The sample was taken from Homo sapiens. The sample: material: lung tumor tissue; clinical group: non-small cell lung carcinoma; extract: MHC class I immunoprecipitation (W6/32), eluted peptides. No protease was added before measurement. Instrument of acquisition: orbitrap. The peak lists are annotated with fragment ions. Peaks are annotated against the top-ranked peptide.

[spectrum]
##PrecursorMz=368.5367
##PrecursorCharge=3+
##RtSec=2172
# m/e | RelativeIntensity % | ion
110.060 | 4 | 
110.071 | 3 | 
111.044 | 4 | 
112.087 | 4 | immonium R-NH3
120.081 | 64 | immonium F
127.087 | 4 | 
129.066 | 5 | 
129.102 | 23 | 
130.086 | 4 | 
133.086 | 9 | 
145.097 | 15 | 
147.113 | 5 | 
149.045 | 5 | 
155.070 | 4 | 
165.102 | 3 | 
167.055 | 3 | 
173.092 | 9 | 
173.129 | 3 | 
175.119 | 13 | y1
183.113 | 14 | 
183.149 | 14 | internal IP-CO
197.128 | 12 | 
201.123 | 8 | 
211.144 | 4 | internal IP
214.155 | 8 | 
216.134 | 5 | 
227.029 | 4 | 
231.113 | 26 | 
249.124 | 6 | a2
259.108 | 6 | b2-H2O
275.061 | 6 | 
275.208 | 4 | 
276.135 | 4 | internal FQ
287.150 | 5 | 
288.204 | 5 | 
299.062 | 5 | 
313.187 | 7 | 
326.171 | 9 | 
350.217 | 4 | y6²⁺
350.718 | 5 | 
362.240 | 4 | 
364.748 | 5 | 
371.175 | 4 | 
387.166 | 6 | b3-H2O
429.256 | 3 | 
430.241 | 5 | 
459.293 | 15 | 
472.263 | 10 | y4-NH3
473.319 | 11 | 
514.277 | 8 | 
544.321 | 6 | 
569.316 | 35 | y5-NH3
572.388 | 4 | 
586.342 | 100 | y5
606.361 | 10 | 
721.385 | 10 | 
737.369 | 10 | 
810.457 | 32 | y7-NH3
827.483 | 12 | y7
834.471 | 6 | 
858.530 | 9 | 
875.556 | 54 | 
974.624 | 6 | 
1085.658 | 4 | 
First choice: EFQIPGRTR
Estimated confidence: 99%
Modified residues: none; Mass error: -0.1 ppm; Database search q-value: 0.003; Source protein: Spartin (SPART, Q8N0X7); Organism: Homo sapiens
Looks chimeric with: ATPLDFPSKK, 3+, precursor 368.54. Ions: y1 147.113, b2 173.092, y2 275.208, y3 362.240, y4 459.293, y5 606.361, y6 721.385, y7 834.471